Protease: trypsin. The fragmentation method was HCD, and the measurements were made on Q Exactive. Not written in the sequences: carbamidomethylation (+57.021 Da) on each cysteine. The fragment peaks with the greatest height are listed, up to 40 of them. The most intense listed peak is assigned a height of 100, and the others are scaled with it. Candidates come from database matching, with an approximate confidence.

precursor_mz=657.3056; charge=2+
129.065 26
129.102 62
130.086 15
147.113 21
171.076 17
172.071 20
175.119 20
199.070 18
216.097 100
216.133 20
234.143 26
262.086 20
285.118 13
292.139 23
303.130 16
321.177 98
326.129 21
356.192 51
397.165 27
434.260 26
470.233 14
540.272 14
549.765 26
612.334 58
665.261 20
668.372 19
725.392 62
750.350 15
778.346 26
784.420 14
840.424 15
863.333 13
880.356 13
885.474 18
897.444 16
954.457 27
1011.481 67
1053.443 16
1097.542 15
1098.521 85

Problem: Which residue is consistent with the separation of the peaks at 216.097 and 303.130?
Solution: A residue mass of 87.032, that of serine (S), matches the observed gap of 87.033.

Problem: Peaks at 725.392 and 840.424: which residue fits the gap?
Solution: The step is 115.032; aspartate (D) has residue mass 115.027 and matches it.

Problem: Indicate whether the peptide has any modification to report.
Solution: No, none to report.

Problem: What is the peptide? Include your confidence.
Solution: TNSGGGDGPHISSK
Estimated confidence: 99%

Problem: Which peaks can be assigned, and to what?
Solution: 147.113 (y1), 234.143 (y2), 321.177 (y3), 434.260 (y4), 668.372 (y6), 725.392 (y7), 840.424 (y8), 897.444 (y9), 954.457 (y10), 1011.481 (y11), 1098.521 (y12), 549.765 (y12²⁺), 216.097 (b2), 303.130 (b3), 880.356 (b10), 129.102 (y1-H2O), 130.086 (y1-NH3), 216.133 (y2-H2O), 199.070 (b2-NH3), 285.118 (b3-H2O), 863.333 (b10-NH3), 172.071 (int. GGG), 292.139 (int. GPH)

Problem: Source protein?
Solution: RNA-binding protein 33 (RBM33, Q96EV2), residues 971 to 984.